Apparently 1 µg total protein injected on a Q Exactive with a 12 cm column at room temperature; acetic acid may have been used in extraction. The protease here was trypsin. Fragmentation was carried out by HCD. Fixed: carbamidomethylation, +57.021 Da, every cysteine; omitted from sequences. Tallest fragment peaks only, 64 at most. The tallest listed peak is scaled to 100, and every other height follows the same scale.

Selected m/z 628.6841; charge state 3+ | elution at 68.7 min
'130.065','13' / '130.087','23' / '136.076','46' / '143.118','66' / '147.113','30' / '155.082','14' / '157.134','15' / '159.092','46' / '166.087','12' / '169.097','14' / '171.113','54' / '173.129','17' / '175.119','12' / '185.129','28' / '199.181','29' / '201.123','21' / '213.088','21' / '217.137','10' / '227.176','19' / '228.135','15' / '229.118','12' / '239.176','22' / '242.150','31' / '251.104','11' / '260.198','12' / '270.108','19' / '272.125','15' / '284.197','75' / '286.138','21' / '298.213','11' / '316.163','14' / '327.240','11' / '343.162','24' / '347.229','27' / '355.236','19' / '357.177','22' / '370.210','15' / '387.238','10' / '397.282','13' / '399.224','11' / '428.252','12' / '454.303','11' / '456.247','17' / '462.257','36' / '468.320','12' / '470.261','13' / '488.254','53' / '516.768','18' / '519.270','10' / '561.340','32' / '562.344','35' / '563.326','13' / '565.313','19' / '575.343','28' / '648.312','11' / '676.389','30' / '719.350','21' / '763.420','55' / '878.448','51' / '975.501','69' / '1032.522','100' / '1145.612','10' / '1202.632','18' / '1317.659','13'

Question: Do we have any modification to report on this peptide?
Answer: No modifications to list.

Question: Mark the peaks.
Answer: y1 +K at 147.113 | y2 +I at 260.198 | y3 +S at 347.229 | y4 +D at 462.257 | y5 +I at 575.343 | y6 +T at 676.389 | y7 +S at 763.420 | y8 +D at 878.448 | y9 +P at 975.501 | y9^2+ at 488.254 | y10 +G at 1032.522 | y10^2+ at 516.768 | y11 +L at 1145.612 | y12 +G at 1202.632 | y13 +D at 1317.659 | b2 +GL at 171.113 | b3 +I at 284.197 | b4 +L at 397.282 | b5 +A at 468.320 | y1-NH3 at 130.087 | a2 at 143.118 | internal-GP at 155.082 | internal-LA-CO at 157.134 | internal-SI-CO at 173.129 | internal-LA at 185.129 | internal-LI-CO at 199.181 | internal-SI at 201.123 | internal-PD at 213.088 | internal-LI at 227.176 | internal-GLG at 228.135 | internal-ID at 229.118 | internal-GPD at 270.108 | internal-VDG at 272.125 | internal-AVD at 286.138 | internal-ILA at 298.213 | internal-AVDG at 343.162 | internal-LAVD at 399.224

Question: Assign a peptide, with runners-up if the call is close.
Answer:
* GLILAVDGLGPDSTIDSIK - 99%

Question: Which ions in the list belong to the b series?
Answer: b2, b3, b4 and b5.

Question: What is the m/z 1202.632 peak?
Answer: The peak at m/z 1202.632 comes from y12, that is, the last 12 residues (GLGPDSTIDSIK), charge 1+.

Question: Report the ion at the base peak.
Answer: m/z 1032.522 corresponds to y10, i.e. the last 10 residues (GPDSTIDSIK), charge 1+.